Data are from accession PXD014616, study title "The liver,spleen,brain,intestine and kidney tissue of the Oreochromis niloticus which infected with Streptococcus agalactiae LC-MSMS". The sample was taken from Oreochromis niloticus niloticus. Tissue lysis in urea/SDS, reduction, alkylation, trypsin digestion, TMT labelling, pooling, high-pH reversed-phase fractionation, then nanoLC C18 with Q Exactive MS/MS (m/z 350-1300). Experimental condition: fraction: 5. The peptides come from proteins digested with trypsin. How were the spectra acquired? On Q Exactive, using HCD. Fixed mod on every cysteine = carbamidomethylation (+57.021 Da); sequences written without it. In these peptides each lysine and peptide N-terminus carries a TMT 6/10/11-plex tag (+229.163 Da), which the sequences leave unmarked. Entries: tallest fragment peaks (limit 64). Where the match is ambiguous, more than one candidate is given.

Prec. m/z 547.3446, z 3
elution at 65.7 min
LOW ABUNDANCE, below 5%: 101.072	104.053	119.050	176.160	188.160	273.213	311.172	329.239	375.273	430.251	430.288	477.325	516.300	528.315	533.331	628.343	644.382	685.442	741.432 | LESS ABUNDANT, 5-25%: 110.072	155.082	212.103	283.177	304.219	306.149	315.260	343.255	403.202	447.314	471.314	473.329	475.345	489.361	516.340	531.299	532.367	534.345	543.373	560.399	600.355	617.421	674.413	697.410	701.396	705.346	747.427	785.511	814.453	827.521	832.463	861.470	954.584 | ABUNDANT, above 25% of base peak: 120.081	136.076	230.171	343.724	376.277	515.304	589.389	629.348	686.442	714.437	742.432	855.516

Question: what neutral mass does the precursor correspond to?
It is 1639.012 Da, since (m/z − 1.00728) × 3 gives that value.

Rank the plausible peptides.
IGDNLIVPGGVK - 99%

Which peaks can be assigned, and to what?
742.432 is b5 | 686.442 is y5 | 376.277 is y1 | 629.348 is b4 | 589.389 is y4 | 230.171 is tag ion | 343.724 is y5 2+ | 855.516 is b6 | 714.437 is a5 | 515.304 is b3 | 532.367 is y3 | 155.082 is int(PG) | 212.103 is int(PGG) | 343.255 is b1 | 954.584 is b7 | 475.345 is y2 | 827.521 is a6 | 785.511 is y6 | 315.260 is a1 | 311.172 is int(VPGG)

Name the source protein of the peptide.
Dihydropyrimidinase like 3 (dpysl3, A0A669EML9), residues 154 to 165 (other genes whose proteins hold it: 1).

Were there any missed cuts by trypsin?
No site was missed.

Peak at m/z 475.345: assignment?
That peak, m/z 475.345, is y2: the last 2 residues (VK), charge 1+.

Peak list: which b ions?
b1, b3, b4, b5, b6 and b7.